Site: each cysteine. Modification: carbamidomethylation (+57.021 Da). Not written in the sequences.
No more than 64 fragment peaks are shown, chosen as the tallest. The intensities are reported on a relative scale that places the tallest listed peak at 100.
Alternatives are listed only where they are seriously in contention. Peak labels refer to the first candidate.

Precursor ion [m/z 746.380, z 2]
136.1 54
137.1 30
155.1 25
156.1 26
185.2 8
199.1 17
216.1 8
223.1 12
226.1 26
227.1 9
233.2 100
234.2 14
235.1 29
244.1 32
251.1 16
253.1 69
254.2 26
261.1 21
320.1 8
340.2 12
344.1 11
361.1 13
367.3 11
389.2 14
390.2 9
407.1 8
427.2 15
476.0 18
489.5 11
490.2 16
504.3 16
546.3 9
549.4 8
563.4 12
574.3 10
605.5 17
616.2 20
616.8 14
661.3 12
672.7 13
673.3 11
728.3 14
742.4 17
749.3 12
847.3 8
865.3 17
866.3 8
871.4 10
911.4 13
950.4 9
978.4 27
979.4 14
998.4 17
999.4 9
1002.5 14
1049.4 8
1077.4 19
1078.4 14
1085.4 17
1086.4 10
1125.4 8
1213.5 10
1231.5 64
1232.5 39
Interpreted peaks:
155.1 → y1
254.2 → y2
367.3 → y3
504.3 → y4
605.5 → y5
742.4 → y6
871.4 → y7
1002.5 → y8
1231.5 → y11
261.1 → b2
490.2 → b5
1125.4 → b10
563.4 → b10++
233.2 → a2
1232.5 → y11 13C
Top candidate: FLGGDMEHTHLVK(+8) (confident, 99%)
Modifications: a heavy SILAC label on K13
Matched intensity: 33%
Bonds covered: 9 of 12
Species: Homo sapiens

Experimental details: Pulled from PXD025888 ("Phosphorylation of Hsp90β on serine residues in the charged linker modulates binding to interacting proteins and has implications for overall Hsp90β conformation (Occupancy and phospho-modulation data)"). organism=Homo sapiens. Mass spectrometer: Orbitrap Fusion. Fragment masses are of low resolution, good to about 0.5 m/z.